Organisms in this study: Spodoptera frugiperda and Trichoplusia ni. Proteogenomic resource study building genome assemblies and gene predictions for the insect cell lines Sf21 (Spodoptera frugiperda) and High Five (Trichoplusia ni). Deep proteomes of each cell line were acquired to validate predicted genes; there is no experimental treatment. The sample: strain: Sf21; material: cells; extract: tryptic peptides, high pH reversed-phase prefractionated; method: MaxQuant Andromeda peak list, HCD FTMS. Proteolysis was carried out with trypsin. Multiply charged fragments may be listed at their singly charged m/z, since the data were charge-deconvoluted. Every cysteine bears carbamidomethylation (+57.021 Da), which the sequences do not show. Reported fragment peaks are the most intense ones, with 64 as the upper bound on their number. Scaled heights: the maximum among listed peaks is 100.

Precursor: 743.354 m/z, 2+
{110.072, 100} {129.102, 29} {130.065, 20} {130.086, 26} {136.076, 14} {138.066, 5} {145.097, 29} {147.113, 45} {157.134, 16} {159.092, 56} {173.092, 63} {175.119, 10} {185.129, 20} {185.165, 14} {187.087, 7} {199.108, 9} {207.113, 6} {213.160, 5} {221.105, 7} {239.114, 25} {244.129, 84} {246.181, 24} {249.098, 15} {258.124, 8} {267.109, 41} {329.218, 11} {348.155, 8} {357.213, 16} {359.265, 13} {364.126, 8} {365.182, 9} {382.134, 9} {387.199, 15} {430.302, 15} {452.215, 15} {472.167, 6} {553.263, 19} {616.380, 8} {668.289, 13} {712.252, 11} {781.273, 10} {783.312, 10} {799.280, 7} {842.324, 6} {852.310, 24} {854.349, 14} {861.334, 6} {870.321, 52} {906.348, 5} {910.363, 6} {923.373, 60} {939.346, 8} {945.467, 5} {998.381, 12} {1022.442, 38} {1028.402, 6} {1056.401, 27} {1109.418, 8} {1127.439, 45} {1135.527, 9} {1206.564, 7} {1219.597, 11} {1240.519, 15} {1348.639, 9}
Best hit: HEDSNESAWALVK 99%
Modified residues: none
Formula: C64H96N18O23
Calculated monoisotopic mass: 1484.6896 Da
Matched intensity: 56%
Bond coverage: 10 of 12
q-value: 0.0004
Neutral mass: 1484.693 Da
Residues the ladder does not order: S4-E6
Fragment annotation:
| m/z | ion |
|---|---|
| 147.113 | y(1) |
| 246.181 | y(2) |
| 359.265 | y(3) |
| 430.302 | y(4) |
| 616.380 | y(5) |
| 1219.597 | y(11) |
| 1348.639 | y(12) |
| 267.109 | b(2) |
| 382.134 | b(3) |
| 712.252 | b(6) |
| 799.280 | b(7) |
| 870.321 | b(8) |
| 1056.401 | b(9) |
| 1127.439 | b(10) |
| 1240.519 | b(11) |
| 129.102 | y(1)-H2O |
| 130.086 | y(1)-NH3 |
| 249.098 | b(2)-H2O |
| 364.126 | b(3)-H2O |
| 781.273 | b(7)-H2O |
| 852.310 | b(8)-H2O |
| 1109.418 | b(10)-H2O |
| 239.114 | a(2) |
| 842.324 | a(8) |
| 1028.402 | a(9) |
| 157.134 | int. AL-CO |
| 185.129 | int. AL |
| 185.165 | int. LV-CO |
| 213.160 | int. LV |
| 258.124 | int. AW |
| 110.072 | Imm-H |
| 159.092 | Imm-W |